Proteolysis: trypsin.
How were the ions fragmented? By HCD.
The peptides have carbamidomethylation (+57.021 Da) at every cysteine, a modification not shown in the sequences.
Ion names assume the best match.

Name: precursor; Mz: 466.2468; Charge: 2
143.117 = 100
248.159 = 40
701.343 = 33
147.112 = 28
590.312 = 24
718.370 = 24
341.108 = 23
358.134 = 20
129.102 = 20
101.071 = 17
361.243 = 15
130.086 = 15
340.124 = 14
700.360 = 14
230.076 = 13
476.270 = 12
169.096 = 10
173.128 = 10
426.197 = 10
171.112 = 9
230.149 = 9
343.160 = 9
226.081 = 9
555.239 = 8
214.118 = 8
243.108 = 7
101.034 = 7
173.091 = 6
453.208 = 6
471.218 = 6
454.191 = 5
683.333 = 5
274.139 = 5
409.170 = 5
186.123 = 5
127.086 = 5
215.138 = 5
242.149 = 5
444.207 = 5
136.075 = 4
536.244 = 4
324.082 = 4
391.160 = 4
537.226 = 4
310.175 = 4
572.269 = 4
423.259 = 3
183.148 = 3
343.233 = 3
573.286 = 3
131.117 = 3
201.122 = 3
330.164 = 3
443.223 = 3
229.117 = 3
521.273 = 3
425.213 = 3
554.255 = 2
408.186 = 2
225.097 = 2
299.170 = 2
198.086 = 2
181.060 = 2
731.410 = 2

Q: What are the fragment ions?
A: 147.112 = y1+; 248.159 = y2+; 361.243 = y3+; 476.270 = y4+; 590.312 = y5+; 718.370 = y6+; 101.034 = b1+; 214.118 = b2+; 129.102 = y1-H2O+; 130.086 = y1-NH3+; 230.149 = y2-H2O+; 343.233 = y3-H2O+; 573.286 = y5-NH3+; 700.360 = y6-H2O+; 701.343 = y6-NH3+; 186.123 = a2+; 330.164 = int. DLT; 343.160 = int. NDL; 358.134 = int. QND; 444.207 = int. NDLT; 471.218 = int. IQND; 101.071 = Q immonium

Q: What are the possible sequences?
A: [Carbamyl]-GIQNDLTK
Confidence: near certain, 99%
Next best: -

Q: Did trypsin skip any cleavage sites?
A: It has none.

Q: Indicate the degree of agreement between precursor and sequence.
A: m/z calculated: 466.2458. Resulting error: +2.1 ppm.

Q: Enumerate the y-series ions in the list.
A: y1, y2, y3, y4, y5 and y6.